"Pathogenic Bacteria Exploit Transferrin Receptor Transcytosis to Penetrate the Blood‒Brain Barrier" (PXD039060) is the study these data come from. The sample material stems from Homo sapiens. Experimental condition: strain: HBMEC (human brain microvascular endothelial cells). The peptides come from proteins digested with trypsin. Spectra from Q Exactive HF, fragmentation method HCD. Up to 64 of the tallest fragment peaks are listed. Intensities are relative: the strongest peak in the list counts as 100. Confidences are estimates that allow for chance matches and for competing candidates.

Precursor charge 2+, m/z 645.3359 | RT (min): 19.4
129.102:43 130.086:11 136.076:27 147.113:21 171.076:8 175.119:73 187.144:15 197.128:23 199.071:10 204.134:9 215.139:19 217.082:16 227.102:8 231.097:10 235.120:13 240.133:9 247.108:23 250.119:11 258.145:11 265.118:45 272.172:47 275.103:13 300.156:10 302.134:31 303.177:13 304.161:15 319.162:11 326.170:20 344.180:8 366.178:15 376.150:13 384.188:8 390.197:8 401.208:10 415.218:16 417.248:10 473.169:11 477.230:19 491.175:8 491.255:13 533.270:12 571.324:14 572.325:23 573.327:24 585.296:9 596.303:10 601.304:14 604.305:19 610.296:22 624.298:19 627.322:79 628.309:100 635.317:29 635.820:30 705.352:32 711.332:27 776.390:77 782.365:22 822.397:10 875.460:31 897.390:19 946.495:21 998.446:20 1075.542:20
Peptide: ITEAVATATEQR (confidence 0.90)
PTMs: none; Elemental formula: C53H92N16O21; Calculated monoisotopic mass: 1288.6623 Da; Matched intensity: 32%; Protein: Protein CASP (CUX1, Q13948); Organism: Homo sapiens; Observed mass: 1288.657 Da; Residues whose order the peaks leave open: I1-T2, T9-E10
Peak annotations: 175.119 (y1); 303.177 (y2); 533.270 (y4); 604.305 (y5); 705.352 (y6); 776.390 (y7); 875.460 (y8); 946.495 (y9); 1075.542 (y10); 215.139 (b2); 344.180 (b3); 415.218 (b4); 197.128 (b2-18); 326.170 (b3-18); 187.144 (a2); 300.156 (EAV internal); 302.134 (TEA internal)